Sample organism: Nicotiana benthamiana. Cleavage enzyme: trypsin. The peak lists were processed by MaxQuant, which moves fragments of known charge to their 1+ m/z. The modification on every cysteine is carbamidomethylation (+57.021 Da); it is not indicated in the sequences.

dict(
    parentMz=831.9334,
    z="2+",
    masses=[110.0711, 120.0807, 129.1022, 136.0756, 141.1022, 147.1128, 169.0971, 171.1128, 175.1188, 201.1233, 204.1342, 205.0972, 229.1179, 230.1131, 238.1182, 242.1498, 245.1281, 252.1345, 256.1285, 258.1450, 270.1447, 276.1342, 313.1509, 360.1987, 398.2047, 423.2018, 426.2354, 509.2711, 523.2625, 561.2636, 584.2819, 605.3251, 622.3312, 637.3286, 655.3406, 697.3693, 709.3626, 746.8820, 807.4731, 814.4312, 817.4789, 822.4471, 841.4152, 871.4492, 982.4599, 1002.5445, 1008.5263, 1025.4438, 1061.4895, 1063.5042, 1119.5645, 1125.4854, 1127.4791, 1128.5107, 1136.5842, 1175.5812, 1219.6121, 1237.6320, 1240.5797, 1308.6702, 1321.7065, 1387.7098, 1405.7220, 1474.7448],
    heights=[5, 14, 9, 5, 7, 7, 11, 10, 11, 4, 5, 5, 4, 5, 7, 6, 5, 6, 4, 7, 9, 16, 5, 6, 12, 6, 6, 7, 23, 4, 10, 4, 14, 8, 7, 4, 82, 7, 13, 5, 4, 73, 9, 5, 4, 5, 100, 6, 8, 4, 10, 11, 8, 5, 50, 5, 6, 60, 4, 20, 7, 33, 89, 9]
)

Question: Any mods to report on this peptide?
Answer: None to report.

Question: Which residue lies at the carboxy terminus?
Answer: R = arginine.

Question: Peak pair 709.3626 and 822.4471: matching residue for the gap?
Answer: It works out to 113.0845, which fits leucine or isoleucine (L/I) (residue mass 113.0841).

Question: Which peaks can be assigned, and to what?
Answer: imm(Y) at 136.08 | PA-28 internal at 141.10 | PA internal at 169.10 | b_2 at 171.11 | y_1 at 175.12 | IS internal at 201.12 | TQ internal at 230.11 | SPA-18 internal at 238.12 | PAT-18 internal at 252.13 | SPA internal at 256.13 | b_3 at 258.15 | PAT internal at 270.14 | GSPA internal at 313.15 | y_3 at 360.20 | PATQ internal at 398.20 | b_5 at 426.24 | b_6-18 at 509.27 | y_4 at 523.26 | PATQW internal at 584.28 | y_5 at 622.33 | b_7-18 at 637.33 | b_7 at 655.34 | PATQWI internal at 697.37 | y_6 at 709.36 | y_13^2+ at 746.88 | y_7 at 822.45 | b_8 at 841.42 | y_8 at 1008.53 | y_9-17 at 1119.56 | y_9 at 1136.58 | y_10-18 at 1219.61 | y_10 at 1237.63 | y_11 at 1308.67 | y_12-18 at 1387.71 | y_12 at 1405.72 | y_13-18 at 1474.74

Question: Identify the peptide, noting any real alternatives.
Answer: {"LGSPATQWISVYNAR": 0.99}